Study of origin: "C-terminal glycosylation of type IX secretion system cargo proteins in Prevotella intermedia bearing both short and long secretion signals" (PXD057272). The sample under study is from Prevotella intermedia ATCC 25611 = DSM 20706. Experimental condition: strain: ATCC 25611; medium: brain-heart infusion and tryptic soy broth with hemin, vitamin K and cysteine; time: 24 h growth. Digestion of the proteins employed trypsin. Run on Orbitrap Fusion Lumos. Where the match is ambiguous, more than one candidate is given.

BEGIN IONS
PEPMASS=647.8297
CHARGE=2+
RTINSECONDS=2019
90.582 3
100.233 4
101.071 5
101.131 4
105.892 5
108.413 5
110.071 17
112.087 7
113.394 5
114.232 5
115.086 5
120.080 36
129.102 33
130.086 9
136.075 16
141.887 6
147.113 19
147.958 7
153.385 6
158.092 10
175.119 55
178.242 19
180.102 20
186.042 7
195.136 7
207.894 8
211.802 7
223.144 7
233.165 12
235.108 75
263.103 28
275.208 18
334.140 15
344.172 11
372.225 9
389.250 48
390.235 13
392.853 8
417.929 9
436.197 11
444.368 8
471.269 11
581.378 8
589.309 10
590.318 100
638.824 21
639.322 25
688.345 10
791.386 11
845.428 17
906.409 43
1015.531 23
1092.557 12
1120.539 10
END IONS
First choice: DFAVRW[Oxidation]DLTR (fairly confident, 90%)
PTMs: oxidation on W6
Formula: C58H87N17O17
Precursor mass error: -1.3 ppm
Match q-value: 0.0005
Neutral mass: 1293.645 Da
Order not fixed by the main ion series: V4-R5, L8-T9
Peaks accounted for: R-NH3 immonium at 112.087; F immonium at 120.080; y1-NH3 at 158.092; y1 at 175.119; a2 at 235.108; b2 at 263.103; b3 at 334.140; y3-NH3 at 372.225; y3 at 389.250; b5 at 589.309; y9++ at 590.318; precursor-H2O++ at 638.824; precursor-NH3++ at 639.322; y5-H2O at 688.345; b6 at 791.386; y6-NH3 at 845.428; b7 at 906.409; y8-NH3 at 1015.531; b9 at 1120.539